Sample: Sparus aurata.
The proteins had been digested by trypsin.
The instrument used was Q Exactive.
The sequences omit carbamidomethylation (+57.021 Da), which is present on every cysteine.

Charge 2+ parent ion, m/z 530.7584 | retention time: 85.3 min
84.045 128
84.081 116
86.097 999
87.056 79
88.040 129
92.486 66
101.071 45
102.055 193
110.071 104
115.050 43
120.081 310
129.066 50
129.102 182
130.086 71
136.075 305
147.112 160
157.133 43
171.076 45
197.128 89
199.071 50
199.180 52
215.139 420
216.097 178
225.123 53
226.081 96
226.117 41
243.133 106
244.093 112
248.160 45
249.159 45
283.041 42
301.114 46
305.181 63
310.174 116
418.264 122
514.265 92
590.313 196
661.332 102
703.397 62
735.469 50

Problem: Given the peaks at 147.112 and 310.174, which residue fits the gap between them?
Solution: The residue matching the gap of 163.062 is tyrosine (Y), residue mass 163.063.

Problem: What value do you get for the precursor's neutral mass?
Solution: Mass (neutral) 1059.502 Da, computed as (m/z − 1.00728) × 2.

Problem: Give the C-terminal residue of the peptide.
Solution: That is lysine (K).

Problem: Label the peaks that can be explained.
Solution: 120.081 (F immonium), 136.075 (Y immonium), 102.055 (E immonium), 129.102 (y1-H2O), 216.097 (a2), 147.112 (y1), 84.045 (E-H2O immonium), 310.174 (y2), 84.081 (K-NH3 immonium), 244.093 (b2), 661.332 (y5), 226.081 (b2-H2O), 514.265 (y4), 87.056 (a1), 130.086 (y1-NH3), 301.114 (b3)

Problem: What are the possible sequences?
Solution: NEGVFGFYK - high, 99%
Probable second peptide in the scan: EILLGDLGTK (2+), giving 243.133 (b2), 248.160 (y2), 305.181 (y3), 418.264 (y4), 590.313 (y6), 703.397 (y7)